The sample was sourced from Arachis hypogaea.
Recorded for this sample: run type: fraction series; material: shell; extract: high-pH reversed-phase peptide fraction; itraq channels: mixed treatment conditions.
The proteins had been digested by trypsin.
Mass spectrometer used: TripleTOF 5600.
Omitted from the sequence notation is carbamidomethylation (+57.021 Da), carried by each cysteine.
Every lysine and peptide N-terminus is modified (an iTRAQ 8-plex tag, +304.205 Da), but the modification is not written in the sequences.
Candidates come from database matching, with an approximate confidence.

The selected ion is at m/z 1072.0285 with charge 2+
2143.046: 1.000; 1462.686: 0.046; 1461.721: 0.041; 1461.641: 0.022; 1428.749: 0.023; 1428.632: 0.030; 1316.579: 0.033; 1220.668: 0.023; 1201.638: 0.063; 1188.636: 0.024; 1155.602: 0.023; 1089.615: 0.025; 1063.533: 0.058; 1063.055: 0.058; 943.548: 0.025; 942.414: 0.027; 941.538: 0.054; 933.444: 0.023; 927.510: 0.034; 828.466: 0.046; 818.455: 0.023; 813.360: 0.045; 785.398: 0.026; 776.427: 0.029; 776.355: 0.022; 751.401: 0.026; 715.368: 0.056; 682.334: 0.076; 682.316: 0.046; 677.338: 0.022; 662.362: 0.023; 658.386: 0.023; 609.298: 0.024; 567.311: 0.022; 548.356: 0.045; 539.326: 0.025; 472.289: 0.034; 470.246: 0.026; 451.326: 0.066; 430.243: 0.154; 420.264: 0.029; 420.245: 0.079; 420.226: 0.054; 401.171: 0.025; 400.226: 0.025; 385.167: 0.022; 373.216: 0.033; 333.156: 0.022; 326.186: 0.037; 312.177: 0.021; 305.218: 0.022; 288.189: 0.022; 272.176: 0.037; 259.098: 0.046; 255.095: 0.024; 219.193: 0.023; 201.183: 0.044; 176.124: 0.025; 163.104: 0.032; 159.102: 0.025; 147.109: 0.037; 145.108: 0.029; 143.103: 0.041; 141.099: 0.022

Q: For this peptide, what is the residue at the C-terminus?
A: Arginine, R.

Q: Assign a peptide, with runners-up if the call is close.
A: {"DFDMEMELLGLDSPAR": "99%"}

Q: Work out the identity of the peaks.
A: whole tag (305.218) | y3-NH3 (326.186) | b1 (420.245) | y4 (430.243) | a2 (539.326) | b2 (567.311) | b3 (682.334) | y7 (715.368) | b4 (813.360) | y8 (828.466) | y9 (941.538) | b5 (942.414) | p-H2O 2+ (1063.055) | p-NH3 2+ (1063.533) | y11 (1201.638) | b9 (1428.632) | y13 (1461.721) | p (2143.046)

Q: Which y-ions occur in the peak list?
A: y4, y7, y8, y9, y11 and y13.

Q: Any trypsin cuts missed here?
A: There are none.